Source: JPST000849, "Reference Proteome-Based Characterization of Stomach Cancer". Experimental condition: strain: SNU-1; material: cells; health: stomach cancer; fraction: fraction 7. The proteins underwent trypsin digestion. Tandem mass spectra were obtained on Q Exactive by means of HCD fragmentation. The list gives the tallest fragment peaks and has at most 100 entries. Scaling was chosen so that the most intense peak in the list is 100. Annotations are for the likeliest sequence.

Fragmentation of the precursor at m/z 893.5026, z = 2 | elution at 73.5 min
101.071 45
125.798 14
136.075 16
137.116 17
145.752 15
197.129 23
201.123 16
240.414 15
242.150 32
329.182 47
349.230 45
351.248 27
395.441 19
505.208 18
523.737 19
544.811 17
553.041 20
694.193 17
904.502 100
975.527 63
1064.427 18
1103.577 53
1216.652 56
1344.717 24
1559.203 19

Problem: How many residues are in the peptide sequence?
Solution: The peptide has 17 residues.

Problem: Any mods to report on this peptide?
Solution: The answer is yes: a heavy SILAC label on R17.

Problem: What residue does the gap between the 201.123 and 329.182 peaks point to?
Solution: The separation is 128.059, consistent with glutamine (Q) at residue mass 128.059.

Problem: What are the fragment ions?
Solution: y3 +PAR(+6) (349.230); y9 (904.502); y10 +A (975.527); y11 +Q (1103.577); y12 +L (1216.652); y13 +Q (1344.717); b2 +SL (201.123); b3 +Q (329.182); int VP (197.129); int LQ (242.150); Q immonium (101.071)

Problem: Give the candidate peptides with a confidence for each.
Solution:
1) SLQLQLQAPSGNTVPAR(+6) - 0.99